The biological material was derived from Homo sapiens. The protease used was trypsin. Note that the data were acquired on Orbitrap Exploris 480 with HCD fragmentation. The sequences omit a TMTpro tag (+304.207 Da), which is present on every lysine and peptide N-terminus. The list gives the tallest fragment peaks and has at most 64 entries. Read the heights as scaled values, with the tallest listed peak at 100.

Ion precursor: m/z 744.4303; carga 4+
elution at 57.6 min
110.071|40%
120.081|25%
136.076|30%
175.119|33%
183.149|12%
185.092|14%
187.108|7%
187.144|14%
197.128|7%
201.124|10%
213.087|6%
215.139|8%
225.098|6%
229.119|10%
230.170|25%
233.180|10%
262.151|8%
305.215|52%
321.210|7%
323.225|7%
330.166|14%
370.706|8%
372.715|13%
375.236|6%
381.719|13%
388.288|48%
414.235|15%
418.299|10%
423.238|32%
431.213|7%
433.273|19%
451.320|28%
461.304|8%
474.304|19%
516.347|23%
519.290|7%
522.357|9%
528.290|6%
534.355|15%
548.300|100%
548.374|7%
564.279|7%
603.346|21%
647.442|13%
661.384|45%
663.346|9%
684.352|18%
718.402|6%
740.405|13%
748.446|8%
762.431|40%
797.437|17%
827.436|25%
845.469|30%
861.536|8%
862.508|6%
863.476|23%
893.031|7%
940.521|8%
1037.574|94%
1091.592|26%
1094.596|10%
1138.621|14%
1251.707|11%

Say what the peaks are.
immonium H	110.07
y1	175.12
int(LT-CO)	187.14
int(LT-H2O)	197.13
int(VT)	201.12
int(LT)	215.14
int(SH)	225.10
int(DL)	229.12
y2	262.15
whole tag	305.22
int(DLT)	330.17
y6(2+)	370.71
y3	375.24
int(DLTT)	431.21
b1	433.27
y4	474.30
int(TK-H2O)	516.35
y9(2+)	519.29
int(TK)	534.36
b2	548.30
int(PLSHE)	564.28
y5	603.35
int(TKL)	647.44
b3	661.38
int(PLSHEV)	663.35
y6	740.41
b4	762.43
y7	827.44
b5-H2O	845.47
b10(2+)	862.51
b5	863.48
y13(2+)	893.03
y8	940.52
y9	1037.57
b7	1091.59
y10	1138.62
y11	1251.71

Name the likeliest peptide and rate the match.
QDLTTLDVTKLTPLSHEVISR (0.99)

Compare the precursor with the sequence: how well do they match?
Theoretical m/z = 744.4322, thus error = -2.5 ppm.